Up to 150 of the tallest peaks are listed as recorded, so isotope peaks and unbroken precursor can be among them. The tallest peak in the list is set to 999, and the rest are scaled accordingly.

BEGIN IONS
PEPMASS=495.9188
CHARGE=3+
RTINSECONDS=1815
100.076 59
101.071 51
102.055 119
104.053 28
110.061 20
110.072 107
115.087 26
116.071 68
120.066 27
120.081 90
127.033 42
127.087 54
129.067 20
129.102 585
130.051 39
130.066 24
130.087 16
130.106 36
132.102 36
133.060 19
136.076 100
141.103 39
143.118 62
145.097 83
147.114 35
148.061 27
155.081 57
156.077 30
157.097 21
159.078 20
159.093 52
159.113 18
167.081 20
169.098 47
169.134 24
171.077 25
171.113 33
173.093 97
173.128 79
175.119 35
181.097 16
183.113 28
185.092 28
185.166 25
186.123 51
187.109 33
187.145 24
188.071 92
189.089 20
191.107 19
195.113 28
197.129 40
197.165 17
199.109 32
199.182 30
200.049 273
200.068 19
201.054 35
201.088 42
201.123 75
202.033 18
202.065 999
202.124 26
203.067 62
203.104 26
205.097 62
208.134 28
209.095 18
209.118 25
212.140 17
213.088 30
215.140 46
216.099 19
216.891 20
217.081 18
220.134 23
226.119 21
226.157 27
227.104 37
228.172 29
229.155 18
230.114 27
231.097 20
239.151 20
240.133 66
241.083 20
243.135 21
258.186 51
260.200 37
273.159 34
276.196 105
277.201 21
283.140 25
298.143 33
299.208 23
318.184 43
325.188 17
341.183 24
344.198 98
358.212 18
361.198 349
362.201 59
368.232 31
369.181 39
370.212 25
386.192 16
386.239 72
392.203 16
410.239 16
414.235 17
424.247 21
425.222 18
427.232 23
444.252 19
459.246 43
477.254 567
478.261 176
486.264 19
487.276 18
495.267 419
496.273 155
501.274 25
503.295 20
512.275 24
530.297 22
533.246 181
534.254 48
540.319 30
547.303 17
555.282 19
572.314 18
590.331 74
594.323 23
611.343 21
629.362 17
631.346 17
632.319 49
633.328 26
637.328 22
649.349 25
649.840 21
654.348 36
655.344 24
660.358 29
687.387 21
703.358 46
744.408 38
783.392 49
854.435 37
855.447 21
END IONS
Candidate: VKEEPAEAVGDWR
Estimated confidence: confident
Modifications: none
Formula: C65H100N18O22
Monoisotopic mass: 1484.7260 Da
Intensity explained: 21%
Bonds covered: 8 of 12
Measured neutral mass: 1484.735 Da
Residues whose order the peaks leave open: V1-K2, P5-A6, G10-D11
Identified fragments: 102.055 immonium E; 159.093 immonium W; 175.119 y1; 228.172 b2; 298.143 internal EPA; 361.198 y2; 362.201 y2 isotope; 369.181 internal PAEA; 392.203 b7 2+; 477.254 b9 2+; 486.264 b4; 533.246 y4; 534.254 y4 isotope; 632.319 y5; 633.328 y5 isotope; 637.328 b6-NH3; 654.348 b6; 703.358 y6; 783.392 b7; 854.435 b8
Looks chimeric with: ATQKTVDGPSGKLW [z=3] - 173.093 b2; 205.097 y1; 318.184 y2; 530.297 b5; 590.331 y5; 629.362 b6; 687.387 y6; 744.408 y7

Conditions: Organism(s): Siniperca chuatsi. Recorded for this sample: material: fermented fish (Chouguiyu); treatment: spontaneous fermentation; time: 8 days fermentation; extract: peptide extract (0.01 M HCl, ethanol deproteinised). Note that the peptides were measured with no protease digestion. How were the spectra acquired? On Q Exactive HF, using HCD.